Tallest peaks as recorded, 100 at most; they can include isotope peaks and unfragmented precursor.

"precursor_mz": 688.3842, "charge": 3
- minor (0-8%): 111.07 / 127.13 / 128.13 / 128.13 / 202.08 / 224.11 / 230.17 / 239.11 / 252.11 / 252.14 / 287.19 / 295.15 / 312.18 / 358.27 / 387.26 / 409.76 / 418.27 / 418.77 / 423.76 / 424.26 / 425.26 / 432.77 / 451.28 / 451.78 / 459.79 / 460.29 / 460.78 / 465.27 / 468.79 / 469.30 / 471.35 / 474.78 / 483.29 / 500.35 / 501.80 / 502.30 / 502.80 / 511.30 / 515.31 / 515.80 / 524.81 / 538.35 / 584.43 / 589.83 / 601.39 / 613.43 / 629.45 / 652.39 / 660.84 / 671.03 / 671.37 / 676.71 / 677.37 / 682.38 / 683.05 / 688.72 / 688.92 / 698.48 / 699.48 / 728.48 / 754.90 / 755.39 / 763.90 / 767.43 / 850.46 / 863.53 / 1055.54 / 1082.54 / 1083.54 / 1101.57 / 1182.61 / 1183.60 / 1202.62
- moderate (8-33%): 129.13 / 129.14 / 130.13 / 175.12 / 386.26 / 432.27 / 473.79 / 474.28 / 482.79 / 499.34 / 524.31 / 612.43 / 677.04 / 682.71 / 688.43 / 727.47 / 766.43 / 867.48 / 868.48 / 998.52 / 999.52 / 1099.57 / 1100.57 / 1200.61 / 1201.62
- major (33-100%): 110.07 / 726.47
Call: [TMT6plex]-GVLINHTTMTNNIIHR
ID confidence: 99%
Close rivals: none found
Monoisotopic mass: 2062.1309 Da; Precursor error: -0.0 ppm; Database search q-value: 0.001; Protein match: Hotdog fold thioesterase (EU348_03820, A0A411DJ00); Position in protein: 127-142; Precursor neutral mass: 2062.131 Da; Stretches of unproven order: none
Peak identities: 110.07 = imm. H, 726.47 = b5, 499.34 = b3, 1099.57 = y9, 612.43 = b4, 727.47 = b5 M+1, 1100.57 = y9 M+1, 175.12 = y1, 1200.61 = y10, 129.14 = reporter, 867.48 = y7, 130.13 = reporter, 998.52 = y8, 1201.62 = y10 M+1, 386.26 = b2, 432.27 = b6 2+, 999.52 = y8 M+1, 682.71 = p-NH3 3+, 766.43 = y6, 129.13 = reporter, 474.28 = b7-NH3 2+, 868.48 = y7 M+1, 482.79 = b7 2+, 524.31 = b8-H2O 2+, 473.79 = b7-H2O 2+, 312.18 = y2, 500.35 = b3 M+1, 613.43 = b4 M+1, 425.26 = y3, 432.77 = b6 2+ M+1, 683.05 = p-NH3 3+ M+1, 230.17 = whole tag, 524.81 = b8-H2O 2+ M+1, 295.15 = y2-NH3, 698.48 = a5, 423.76 = b6-NH3 2+, 111.07 = imm. H M+1, 652.39 = y5, 128.13 = reporter, 1082.54 = y9-NH3, 1101.57 = y9 M+2, 358.27 = a2, 128.13 = reporter, 483.29 = b7 2+ M+1, 767.43 = y6 M+1, 1183.60 = y10-NH3, 252.11 = int. NH, 584.43 = a4, 474.78 = b7-NH3 2+ M+1, 682.38 = p-H2O 3+, 471.35 = a3, 863.53 = b6, 239.11 = int. HT, 127.13 = reporter, 754.90 = b12-NH3 2+, 287.19 = b1, 1083.54 = y9-NH3 M+1, 538.35 = y4, 1202.62 = y10 M+2, 387.26 = b2 M+1, 424.26 = b6-NH3 2+ M+1, 728.48 = b5 M+2, 224.11 = int. NH-CO, 699.48 = a5 M+1, 1182.61 = y10-H2O, 589.83 = b9-H2O 2+, 850.46 = y7-NH3, 755.39 = b12-NH3 2+ M+1

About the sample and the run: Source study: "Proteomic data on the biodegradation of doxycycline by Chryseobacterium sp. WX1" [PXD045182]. organism=Chryseobacterium sp. P567. Conditions of this sample: strain: WX1; material: cells; time: 24 h; medium: doxycycline degradation medium. Proteolysis was carried out with trypsin. Setup: Orbitrap Exploris 480, HCD.